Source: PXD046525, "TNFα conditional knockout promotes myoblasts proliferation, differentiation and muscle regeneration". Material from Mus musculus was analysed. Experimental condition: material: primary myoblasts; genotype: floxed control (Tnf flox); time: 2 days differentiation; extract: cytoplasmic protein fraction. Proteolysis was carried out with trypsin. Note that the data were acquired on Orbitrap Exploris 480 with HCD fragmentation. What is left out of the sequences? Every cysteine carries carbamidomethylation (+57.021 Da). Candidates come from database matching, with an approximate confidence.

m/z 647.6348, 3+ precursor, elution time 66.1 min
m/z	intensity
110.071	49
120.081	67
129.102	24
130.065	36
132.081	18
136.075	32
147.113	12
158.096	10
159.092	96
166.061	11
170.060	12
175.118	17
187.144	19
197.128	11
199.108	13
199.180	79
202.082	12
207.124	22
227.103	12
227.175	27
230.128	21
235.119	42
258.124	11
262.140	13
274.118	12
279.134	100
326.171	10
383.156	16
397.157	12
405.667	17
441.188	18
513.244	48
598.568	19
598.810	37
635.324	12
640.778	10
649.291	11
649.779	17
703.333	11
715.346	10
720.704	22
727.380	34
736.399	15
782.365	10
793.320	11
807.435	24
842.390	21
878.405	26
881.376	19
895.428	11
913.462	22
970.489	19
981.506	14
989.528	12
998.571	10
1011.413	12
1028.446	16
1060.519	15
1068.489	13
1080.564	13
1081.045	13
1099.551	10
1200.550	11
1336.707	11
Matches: {"WAYHDHAFWTLPHPY": "99%"}
Explained intensity: 48%
Backbone bonds with an ion: 7 of 14
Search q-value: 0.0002
Protein's organism: Mus musculus
Observed mass: 1939.883 Da
Termini: one end was not made by the enzyme
Residues the ladder does not order: W1-A2, Y3-H6, T10-L11, P12-H13, P14-Y15
Assignments: immonium H = 110.07, immonium F = 120.08, immonium Y = 136.08, immonium W = 159.09, int(PH-CO) = 207.12, a2+ = 230.13, int(PH) = 235.12, b2+ = 258.12, y2+ = 279.13, b6++ = 405.67, b7++ = 441.19, y4+ = 513.24, b10-H2O++ = 649.29, y6+ = 727.38, y13++ = 842.39, b7+ = 881.38, y7-H2O+ = 895.43, y7+ = 913.46, b8+ = 1028.45, y8+ = 1060.52